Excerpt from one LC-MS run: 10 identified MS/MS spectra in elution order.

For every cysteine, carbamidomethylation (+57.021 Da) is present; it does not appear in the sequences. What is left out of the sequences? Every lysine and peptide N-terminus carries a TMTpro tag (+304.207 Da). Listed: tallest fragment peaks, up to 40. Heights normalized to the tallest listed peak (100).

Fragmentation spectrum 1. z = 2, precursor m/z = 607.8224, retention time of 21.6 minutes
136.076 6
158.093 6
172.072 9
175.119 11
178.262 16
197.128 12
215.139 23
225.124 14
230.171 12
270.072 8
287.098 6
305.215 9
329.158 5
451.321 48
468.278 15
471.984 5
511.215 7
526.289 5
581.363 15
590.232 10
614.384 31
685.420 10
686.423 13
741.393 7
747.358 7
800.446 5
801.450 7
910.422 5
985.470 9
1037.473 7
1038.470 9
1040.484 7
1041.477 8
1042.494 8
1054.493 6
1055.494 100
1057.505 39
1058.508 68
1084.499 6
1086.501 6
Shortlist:
  YLCQNGR (very likely, 90%)
Monoisotopic mass: 1213.6198 Da; Matched intensity: 13%; Residues the ladder does not order: Q4-G6
Peak labels:
136.076 6 imm(Y)
158.093 6 y1-NH3
172.072 9 ?
175.119 11 y1
178.262 16 ?
197.128 12 ?
215.139 23 ?
225.124 14 ?
230.171 12 ?
270.072 8 ?
287.098 6 ?
305.215 9 tag ion
329.158 5 y3-NH3
451.321 48 ?
468.278 15 b1
471.984 5 ?
511.215 7 ?
526.289 5 ?
581.363 15 b2
590.232 10 ?
614.384 31 ?
685.420 10 ?
686.423 13 ?
741.393 7 b3
747.358 7 y6
800.446 5 ?
801.450 7 ?
910.422 5 ?
985.470 9 ?
1037.473 7 ?
1038.470 9 ?
1040.484 7 ?
1041.477 8 ?
1042.494 8 ?
1054.493 6 ?
1055.494 100 ?
1057.505 39 ?
1058.508 68 ?
1084.499 6 ?
1086.501 6 ?

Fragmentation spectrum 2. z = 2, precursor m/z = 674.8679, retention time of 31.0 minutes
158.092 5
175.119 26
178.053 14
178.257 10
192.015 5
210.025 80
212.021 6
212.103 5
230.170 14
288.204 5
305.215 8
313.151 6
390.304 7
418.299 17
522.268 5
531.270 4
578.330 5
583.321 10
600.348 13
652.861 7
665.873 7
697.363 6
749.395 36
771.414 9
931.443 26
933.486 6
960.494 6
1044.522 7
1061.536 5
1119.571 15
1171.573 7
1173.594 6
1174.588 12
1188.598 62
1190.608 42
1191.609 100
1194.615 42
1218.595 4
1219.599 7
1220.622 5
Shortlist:
  LCGNPNTLR (very likely, 90%)
Monoisotopic mass: 1347.7254 Da; Matched intensity: 29%; Residues the ladder does not order: G3-N4, P5-N6
Peak labels:
158.092 5 y1-NH3
175.119 26 y1
178.053 14 ?
178.257 10 ?
192.015 5 ?
210.025 80 ?
212.021 6 ?
212.103 5 ?
230.170 14 ?
288.204 5 y2
305.215 8 tag ion
313.151 6 internal-PNT
390.304 7 a1
418.299 17 b1
522.268 5 ?
531.270 4 ?
578.330 5 b2
583.321 10 y5-NH3
600.348 13 y5
652.861 7 ?
665.873 7 ?
697.363 6 y6-NH3
749.395 36 b4
771.414 9 y7
931.443 26 y8
933.486 6 ?
960.494 6 b6
1044.522 7 ?
1061.536 5 b7
1119.571 15 ?
1171.573 7 ?
1173.594 6 ?
1174.588 12 ?
1188.598 62 ?
1190.608 42 ?
1191.609 100 ?
1194.615 42 ?
1218.595 4 ?
1219.599 7 ?
1220.622 5 ?

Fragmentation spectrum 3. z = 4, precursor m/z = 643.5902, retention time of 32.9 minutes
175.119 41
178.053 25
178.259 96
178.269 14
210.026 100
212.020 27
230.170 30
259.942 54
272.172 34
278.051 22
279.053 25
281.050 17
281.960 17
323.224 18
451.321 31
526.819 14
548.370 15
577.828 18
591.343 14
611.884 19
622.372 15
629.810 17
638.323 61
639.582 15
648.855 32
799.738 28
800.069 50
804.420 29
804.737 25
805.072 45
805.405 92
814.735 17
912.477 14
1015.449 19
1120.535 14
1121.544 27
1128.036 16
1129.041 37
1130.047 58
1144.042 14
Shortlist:
  NKSNEDQSMGNWQIRR (very likely, 90%)
Monoisotopic mass: 2570.3269 Da; Matched intensity: 15%; Residues the ladder does not order: N1-N4, Q7-R15
Peak labels:
175.119 41 y1
178.053 25 ?
178.259 96 ?
178.269 14 ?
210.026 100 ?
212.020 27 ?
230.170 30 ?
259.942 54 ?
272.172 34 ?
278.051 22 ?
279.053 25 ?
281.050 17 ?
281.960 17 ?
323.224 18 ?
451.321 31 ?
526.819 14 b4²⁺
548.370 15 ?
577.828 18 ?
591.343 14 b5²⁺
611.884 19 ?
622.372 15 ?
629.810 17 y10-NH3²⁺
638.323 61 y10²⁺
639.582 15 ?
648.855 32 b6²⁺
799.738 28 ?
800.069 50 ?
804.420 29 ?
804.737 25 ?
805.072 45 ?
805.405 92 ?
814.735 17 ?
912.477 14 y7-NH3
1015.449 19 ?
1120.535 14 ?
1121.544 27 ?
1128.036 16 ?
1129.041 37 ?
1130.047 58 ?
1144.042 14 ?

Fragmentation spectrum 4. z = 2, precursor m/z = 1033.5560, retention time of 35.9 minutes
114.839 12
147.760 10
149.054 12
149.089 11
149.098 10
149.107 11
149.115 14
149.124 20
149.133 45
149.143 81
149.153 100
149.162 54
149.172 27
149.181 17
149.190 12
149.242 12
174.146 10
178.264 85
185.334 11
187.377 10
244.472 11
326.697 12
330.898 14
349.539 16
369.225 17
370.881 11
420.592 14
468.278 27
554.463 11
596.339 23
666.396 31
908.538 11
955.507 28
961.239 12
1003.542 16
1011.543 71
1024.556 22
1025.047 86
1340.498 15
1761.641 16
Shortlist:
  YQYGGLNSGRPVTPPR (very likely, 90%)
Monoisotopic mass: 2065.1030 Da; Matched intensity: 20%; Residues the ladder does not order: Y3-R10, P11-T13, P14-R16
Peak labels:
114.839 12 ?
147.760 10 ?
149.054 12 ?
149.089 11 ?
149.098 10 ?
149.107 11 ?
149.115 14 ?
149.124 20 ?
149.133 45 ?
149.143 81 ?
149.153 100 ?
149.162 54 ?
149.172 27 ?
149.181 17 ?
149.190 12 ?
149.242 12 ?
174.146 10 ?
178.264 85 ?
185.334 11 ?
187.377 10 ?
244.472 11 ?
326.697 12 ?
330.898 14 ?
349.539 16 ?
369.225 17 y3
370.881 11 ?
420.592 14 ?
468.278 27 b1
554.463 11 ?
596.339 23 b2
666.396 31 y6
908.538 11 ?
955.507 28 ?
961.239 12 ?
1003.542 16 ?
1011.543 71 ?
1024.556 22 p-H2O²⁺
1025.047 86 p-NH3²⁺
1340.498 15 ?
1761.641 16 ?

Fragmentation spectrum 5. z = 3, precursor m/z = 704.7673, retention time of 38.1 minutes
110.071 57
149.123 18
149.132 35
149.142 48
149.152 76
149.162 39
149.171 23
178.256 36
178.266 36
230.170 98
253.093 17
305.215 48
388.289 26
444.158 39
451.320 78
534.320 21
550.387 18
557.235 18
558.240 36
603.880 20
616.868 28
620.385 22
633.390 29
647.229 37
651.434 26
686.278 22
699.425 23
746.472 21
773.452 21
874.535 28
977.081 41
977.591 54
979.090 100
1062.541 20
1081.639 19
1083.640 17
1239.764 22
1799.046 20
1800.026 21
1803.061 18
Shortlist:
  TQVLQPEEKK (very likely, 90%)
Monoisotopic mass: 2111.2772 Da; Matched intensity: 16%; Residues the ladder does not order: T1-Q2, P6-K9
Peak labels:
110.071 57 ?
149.123 18 ?
149.132 35 ?
149.142 48 ?
149.152 76 ?
149.162 39 ?
149.171 23 ?
178.256 36 ?
178.266 36 ?
230.170 98 ?
253.093 17 ?
305.215 48 tag ion
388.289 26 ?
444.158 39 ?
451.320 78 y1
534.320 21 b2
550.387 18 ?
557.235 18 ?
558.240 36 ?
603.880 20 ?
616.868 28 ?
620.385 22 ?
633.390 29 b3
647.229 37 ?
651.434 26 ?
686.278 22 ?
699.425 23 ?
746.472 21 b4
773.452 21 ?
874.535 28 b5
977.081 41 ?
977.591 54 ?
979.090 100 ?
1062.541 20 ?
1081.639 19 ?
1083.640 17 ?
1239.764 22 ?
1799.046 20 ?
1800.026 21 ?
1803.061 18 ?

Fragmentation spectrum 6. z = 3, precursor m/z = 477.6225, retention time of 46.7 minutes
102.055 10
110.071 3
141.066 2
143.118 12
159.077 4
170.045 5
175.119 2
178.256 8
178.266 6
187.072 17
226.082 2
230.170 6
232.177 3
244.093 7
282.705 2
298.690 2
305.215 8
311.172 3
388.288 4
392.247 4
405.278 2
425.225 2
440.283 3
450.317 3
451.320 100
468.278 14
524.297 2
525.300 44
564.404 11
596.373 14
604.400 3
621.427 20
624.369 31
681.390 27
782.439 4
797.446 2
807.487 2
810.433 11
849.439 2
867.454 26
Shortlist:
  YGVGEGLK (near certain, 99%)
Monoisotopic mass: 1429.8426 Da; Matched intensity: 84%; Residues the ladder does not order: none
Peak labels:
102.055 10 imm(E)
110.071 3 ?
141.066 2 ?
143.118 12 ?
159.077 4 internal-GE-CO
170.045 5 ?
175.119 2 ?
178.256 8 ?
178.266 6 ?
187.072 17 internal-GE
226.082 2 internal-GEG-H2O
230.170 6 ?
232.177 3 ?
244.093 7 internal-GEG
282.705 2 y2²⁺
298.690 2 ?
305.215 8 tag ion
311.172 3 ?
388.288 4 ?
392.247 4 ?
405.278 2 ?
425.225 2 ?
440.283 3 a1
450.317 3 ?
451.320 100 y1
468.278 14 b1
524.297 2 ?
525.300 44 b2
564.404 11 y2
596.373 14 a3
604.400 3 y3-NH3
621.427 20 y3
624.369 31 b3
681.390 27 b4
782.439 4 a5
797.446 2 ?
807.487 2 y5
810.433 11 b5
849.439 2 b6-H2O
867.454 26 b6

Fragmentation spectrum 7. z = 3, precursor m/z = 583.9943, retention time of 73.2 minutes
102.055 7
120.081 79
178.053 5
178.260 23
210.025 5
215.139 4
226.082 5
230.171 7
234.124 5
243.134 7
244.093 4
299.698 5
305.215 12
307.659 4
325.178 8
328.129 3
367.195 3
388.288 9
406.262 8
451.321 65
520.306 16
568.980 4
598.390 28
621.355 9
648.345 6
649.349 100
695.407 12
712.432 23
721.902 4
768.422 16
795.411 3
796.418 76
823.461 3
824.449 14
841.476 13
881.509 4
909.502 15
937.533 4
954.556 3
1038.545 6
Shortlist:
  TNEFLENFK (near certain, 99%)
Monoisotopic mass: 1748.9594 Da; Matched intensity: 86%; Residues the ladder does not order: none
Peak labels:
102.055 7 imm(E)
120.081 79 imm(F)
178.053 5 ?
178.260 23 ?
210.025 5 ?
215.139 4 internal-LE-CO
226.082 5 internal-NE-H2O
230.171 7 ?
234.124 5 ?
243.134 7 internal-LE
244.093 4 internal-NE
299.698 5 y2²⁺
305.215 12 tag ion
307.659 4 ?
325.178 8 ?
328.129 3 ?
367.195 3 ?
388.288 9 ?
406.262 8 b1
451.321 65 y1
520.306 16 b2
568.980 4 ?
598.390 28 y2
621.355 9 a3
648.345 6 ?
649.349 100 b3
695.407 12 y3-NH3
712.432 23 y3
721.902 4 ?
768.422 16 a4
795.411 3 ?
796.418 76 b4
823.461 3 y4-H2O
824.449 14 y4-NH3
841.476 13 y4
881.509 4 a5
909.502 15 b5
937.533 4 y5-NH3
954.556 3 y5
1038.545 6 b6

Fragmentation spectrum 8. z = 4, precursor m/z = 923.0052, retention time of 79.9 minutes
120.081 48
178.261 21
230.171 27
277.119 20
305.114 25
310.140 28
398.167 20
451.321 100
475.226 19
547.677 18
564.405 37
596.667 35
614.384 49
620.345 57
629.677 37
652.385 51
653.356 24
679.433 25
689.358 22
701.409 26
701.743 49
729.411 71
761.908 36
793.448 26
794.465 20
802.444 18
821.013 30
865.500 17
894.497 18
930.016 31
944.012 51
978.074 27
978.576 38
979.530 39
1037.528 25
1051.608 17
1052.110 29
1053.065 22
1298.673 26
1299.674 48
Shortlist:
  KKDLQDAENFFQFQGDADDLK (very likely, 90%)
Monoisotopic mass: 3687.9891 Da; Matched intensity: 40%; Residues the ladder does not order: K1-D6, A7-N9, F11-D16
Peak labels:
120.081 48 imm(F)
178.261 21 ?
230.171 27 ?
277.119 20 ?
305.114 25 ?
310.140 28 ?
398.167 20 ?
451.321 100 y1
475.226 19 ?
547.677 18 b6³⁺
564.405 37 y2
596.667 35 ?
614.384 49 ?
620.345 57 ?
629.677 37 ?
652.385 51 b9³⁺
653.356 24 ?
679.433 25 y3
689.358 22 ?
701.409 26 b10³⁺
701.743 49 b10³⁺ isotope
729.411 71 ?
761.908 36 ?
793.448 26 ?
794.465 20 y4
802.444 18 ?
821.013 30 b6²⁺
865.500 17 y5
894.497 18 ?
930.016 31 ?
944.012 51 ?
978.074 27 b9²⁺
978.576 38 b9²⁺ isotope
979.530 39 ?
1037.528 25 ?
1051.608 17 b10²⁺
1052.110 29 b10²⁺ isotope
1053.065 22 ?
1298.673 26 ?
1299.674 48 ?

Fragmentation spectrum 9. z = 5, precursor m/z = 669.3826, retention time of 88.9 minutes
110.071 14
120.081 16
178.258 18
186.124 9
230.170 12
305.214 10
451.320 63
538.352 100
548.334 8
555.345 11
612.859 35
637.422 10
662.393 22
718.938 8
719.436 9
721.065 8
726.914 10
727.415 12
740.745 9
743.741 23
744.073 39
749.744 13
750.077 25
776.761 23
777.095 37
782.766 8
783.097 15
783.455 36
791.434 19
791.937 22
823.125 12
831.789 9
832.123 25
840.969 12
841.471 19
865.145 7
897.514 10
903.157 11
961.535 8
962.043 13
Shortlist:
  SGVEKDLDEVLQTHSVFVNVSK (near certain, 99%)
Monoisotopic mass: 3341.8653 Da; Matched intensity: 63%; Residues the ladder does not order: S1-V3, E4-K5, L7-D8, T13-S15, V18-N19
Peak labels:
110.071 14 imm(H)
120.081 16 imm(F)
178.258 18 ?
186.124 9 ?
230.170 12 ?
305.214 10 tag ion
451.320 63 y1
538.352 100 y2
548.334 8 b3
555.345 11 b5²⁺
612.859 35 b6²⁺
637.422 10 y3
662.393 22 ?
718.938 8 ?
719.436 9 ?
721.065 8 ?
726.914 10 b8²⁺
727.415 12 b8²⁺ isotope
740.745 9 ?
743.741 23 ?
744.073 39 ?
749.744 13 b15³⁺
750.077 25 b15³⁺ isotope
776.761 23 ?
777.095 37 ?
782.766 8 b16³⁺
783.097 15 b16³⁺ isotope
783.455 36 ?
791.434 19 b9²⁺
791.937 22 b9²⁺ isotope
823.125 12 ?
831.789 9 b17³⁺
832.123 25 b17³⁺ isotope
840.969 12 b10²⁺
841.471 19 b10²⁺ isotope
865.145 7 ?
897.514 10 b11²⁺
903.157 11 ?
961.535 8 b12²⁺
962.043 13 b12²⁺ isotope

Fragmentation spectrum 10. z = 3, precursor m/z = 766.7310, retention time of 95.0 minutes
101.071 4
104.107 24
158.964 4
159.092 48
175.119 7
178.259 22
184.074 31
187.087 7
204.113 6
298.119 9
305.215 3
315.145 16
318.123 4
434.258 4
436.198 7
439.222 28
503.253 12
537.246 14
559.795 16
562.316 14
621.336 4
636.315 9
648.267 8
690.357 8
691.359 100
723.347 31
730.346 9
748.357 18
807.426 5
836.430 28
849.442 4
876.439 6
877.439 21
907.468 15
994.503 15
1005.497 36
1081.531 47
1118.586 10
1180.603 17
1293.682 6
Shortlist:
  EGAEWQLVSSAISVTTCR (near certain, 99%)
Monoisotopic mass: 2297.1646 Da; Matched intensity: 68%; Residues the ladder does not order: G2-A3, T16-C17
Peak labels:
101.071 4 imm(Q)
104.107 24 ?
158.964 4 ?
159.092 48 imm(W)
175.119 7 y1
178.259 22 ?
184.074 31 ?
187.087 7 ?
204.113 6 ?
298.119 9 ?
305.215 3 tag ion
315.145 16 internal-WQ
318.123 4 y2-NH3
434.258 4 b1
436.198 7 y3
439.222 28 ?
503.253 12 ?
537.246 14 y4
559.795 16 ?
562.316 14 b3
621.336 4 ?
636.315 9 y5
648.267 8 ?
690.357 8 ?
691.359 100 b4
723.347 31 y6
730.346 9 ?
748.357 18 ?
807.426 5 ?
836.430 28 y7
849.442 4 a5
876.439 6 ?
877.439 21 b5
907.468 15 y8
994.503 15 y9
1005.497 36 b6
1081.531 47 y10
1118.586 10 b7
1180.603 17 y11
1293.682 6 y12

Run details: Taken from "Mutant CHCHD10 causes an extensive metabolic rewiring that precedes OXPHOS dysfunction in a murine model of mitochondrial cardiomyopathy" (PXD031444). Derived from Mus musculus. Sample conditions: material: heart. Enzymatic digestion was performed using trypsin. Spectra from Orbitrap Fusion Lumos, fragmentation method HCD.